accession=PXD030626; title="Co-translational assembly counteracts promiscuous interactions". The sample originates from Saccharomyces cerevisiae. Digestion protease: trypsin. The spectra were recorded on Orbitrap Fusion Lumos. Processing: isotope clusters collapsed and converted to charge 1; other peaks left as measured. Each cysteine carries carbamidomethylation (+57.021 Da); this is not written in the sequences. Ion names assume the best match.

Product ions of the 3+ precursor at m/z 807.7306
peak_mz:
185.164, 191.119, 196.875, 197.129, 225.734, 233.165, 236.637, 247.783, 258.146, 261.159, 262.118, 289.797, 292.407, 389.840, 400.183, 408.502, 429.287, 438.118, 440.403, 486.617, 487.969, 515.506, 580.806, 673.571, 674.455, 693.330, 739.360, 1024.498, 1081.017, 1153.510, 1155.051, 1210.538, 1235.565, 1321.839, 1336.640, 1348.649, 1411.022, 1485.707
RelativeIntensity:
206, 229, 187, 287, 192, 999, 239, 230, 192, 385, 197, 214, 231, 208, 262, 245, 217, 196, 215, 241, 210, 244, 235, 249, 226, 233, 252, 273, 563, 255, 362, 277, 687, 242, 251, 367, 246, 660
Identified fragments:
233.165 a2
258.146 y2-H2O
261.159 b2
400.183 NADV internal
739.360 y6
1081.017 y18(2+)
1235.565 y10
1348.649 y11
1485.707 y12
Peptide: IFNADVIYHLFDSFTAYQEK
P(correct): 90%
Close rivals: none
PTMs: none
Precursor error: +0.5 ppm
Explained intensity: 39%
Cleavages seen: 5 of 19
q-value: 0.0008
Protein: Eukaryotic translation initiation factor 5B (FUN12, P39730)
Protein positions: 830-849
Protein's organism: Saccharomyces cerevisiae